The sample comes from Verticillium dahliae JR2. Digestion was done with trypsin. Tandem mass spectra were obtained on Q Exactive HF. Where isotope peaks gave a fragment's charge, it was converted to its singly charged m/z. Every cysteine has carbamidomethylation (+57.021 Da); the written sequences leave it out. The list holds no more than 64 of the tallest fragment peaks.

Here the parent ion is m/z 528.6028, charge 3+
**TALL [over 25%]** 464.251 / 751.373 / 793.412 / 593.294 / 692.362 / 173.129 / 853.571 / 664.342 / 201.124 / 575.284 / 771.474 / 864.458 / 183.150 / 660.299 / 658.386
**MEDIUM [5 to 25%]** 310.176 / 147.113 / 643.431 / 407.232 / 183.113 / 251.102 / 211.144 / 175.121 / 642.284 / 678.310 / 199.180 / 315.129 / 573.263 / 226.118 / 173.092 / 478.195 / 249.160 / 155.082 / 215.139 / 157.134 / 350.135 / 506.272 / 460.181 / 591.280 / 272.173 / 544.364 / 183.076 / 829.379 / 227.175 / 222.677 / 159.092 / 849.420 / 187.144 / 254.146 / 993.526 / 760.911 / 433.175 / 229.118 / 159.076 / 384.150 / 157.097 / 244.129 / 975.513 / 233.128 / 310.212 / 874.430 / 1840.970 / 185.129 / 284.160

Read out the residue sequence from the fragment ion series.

Precursor m/z 528.6028 at 3+ works out to 1582.787 Da neutral mass.

In the y series, reading runs from the C-terminus and begins at water plus a proton (19.018):
y1 147.113: +128.095 = K
y2 310.176: +163.063 = Y
y3 407.232: +97.056 = P
y4 464.251: +57.019 = G
y5 593.294: +129.043 = E
y6 692.362: +99.068 = V
y7 793.412: +101.050 = T
y9 993.526: +200.114 = maybe L/I + S, or T + V; order not shown
Final y -> MH+: 590.27 = an open gap

b ladder, read from the N-terminal end, beginning with a proton (1.007):
b(n) 315.129: +314.122 = maybe Q + W; order not shown
b(n) 478.195: +163.066 = Y
b(n) 591.280: +113.085 = L/I
b(n) 678.310: +87.030 = S

From b 678.310, y 793.412 and the neutral mass: 113.08 = L/I

Sequence with mass gaps: [gap 314.122]YLSLTVEGPYK. L stands for leucine or isoleucine, which have the same mass.

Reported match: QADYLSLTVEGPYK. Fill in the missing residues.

314.122 = QAD (calculated 314.123)
The whole peptide comes to 1582.788 Da, against 1582.787 measured.

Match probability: 99%
Matched peaks: y1 = 147.113, GP internal = 155.082, LS-CO internal = 173.129, b2-NH3 = 183.076, LS-H2O internal = 183.113, LT-CO internal = 187.144, LS internal = 201.124, LT internal = 215.139, VE internal = 229.118, y2 = 310.176, b3 = 315.129, ADY internal = 350.135, y3 = 407.232, b4-H2O = 460.181, y4 = 464.251, b4 = 478.195, b5-H2O = 573.263, y5-H2O = 575.284, b5 = 591.280, y5 = 593.294, b6-H2O = 660.299, b6 = 678.310, y6 = 692.362, y7 = 793.412, b8-H2O = 874.430, y9-H2O = 975.513, y9 = 993.526